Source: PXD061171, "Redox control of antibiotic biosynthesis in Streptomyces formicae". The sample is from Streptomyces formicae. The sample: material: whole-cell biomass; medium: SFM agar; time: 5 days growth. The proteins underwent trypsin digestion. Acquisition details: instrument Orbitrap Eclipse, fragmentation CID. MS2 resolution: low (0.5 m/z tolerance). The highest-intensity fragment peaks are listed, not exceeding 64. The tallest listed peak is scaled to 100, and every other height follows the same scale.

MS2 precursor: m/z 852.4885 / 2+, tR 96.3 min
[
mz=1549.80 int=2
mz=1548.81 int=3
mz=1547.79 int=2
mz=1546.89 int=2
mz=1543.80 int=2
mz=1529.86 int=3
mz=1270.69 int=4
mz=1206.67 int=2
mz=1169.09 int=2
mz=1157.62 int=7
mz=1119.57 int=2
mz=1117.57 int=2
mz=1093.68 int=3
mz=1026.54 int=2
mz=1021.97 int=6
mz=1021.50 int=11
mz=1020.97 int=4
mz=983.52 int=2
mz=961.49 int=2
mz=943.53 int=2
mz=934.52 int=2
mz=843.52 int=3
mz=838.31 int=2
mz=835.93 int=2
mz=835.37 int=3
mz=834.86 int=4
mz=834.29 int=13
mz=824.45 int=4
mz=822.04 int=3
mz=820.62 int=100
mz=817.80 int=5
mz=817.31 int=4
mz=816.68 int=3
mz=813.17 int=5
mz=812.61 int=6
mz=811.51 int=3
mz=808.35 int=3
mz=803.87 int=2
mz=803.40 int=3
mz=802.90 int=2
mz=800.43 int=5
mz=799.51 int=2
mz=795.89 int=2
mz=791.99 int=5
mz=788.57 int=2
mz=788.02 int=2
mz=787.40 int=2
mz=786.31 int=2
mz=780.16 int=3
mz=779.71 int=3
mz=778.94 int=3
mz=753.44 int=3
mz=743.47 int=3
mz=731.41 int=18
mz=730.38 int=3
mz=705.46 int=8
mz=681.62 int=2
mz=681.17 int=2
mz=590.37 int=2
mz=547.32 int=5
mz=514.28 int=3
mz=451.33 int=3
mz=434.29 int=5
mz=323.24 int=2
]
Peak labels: {"b1": 434.29, "b2": 547.32, "b4": 743.47, "b5": 800.43, "precursor-H2O²⁺": 843.52, "y9-H2O": 943.53, "y11": 1157.62, "y12": 1270.69, "b12": 1529.86}
First choice: [+304.2071]-ELPVGLLLM[+15.9949]AGDR (90%)
Mods: a TMTpro tag on the N-terminus and oxidation on M9 | Chemical formula: C69[13C]7H131N17[15N]2O22S | Calculated monoisotopic mass: 1702.9612 Da | Precursor error: +0.7 ppm | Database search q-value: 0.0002 | Protein: N-carbamoylputrescine amidase (KY5_6137c, A0A291QI86) | Protein's organism: Streptomyces formicae | Observed mass: 1702.962 Da | Order not shown by the fragments: P3-V4, L6-D12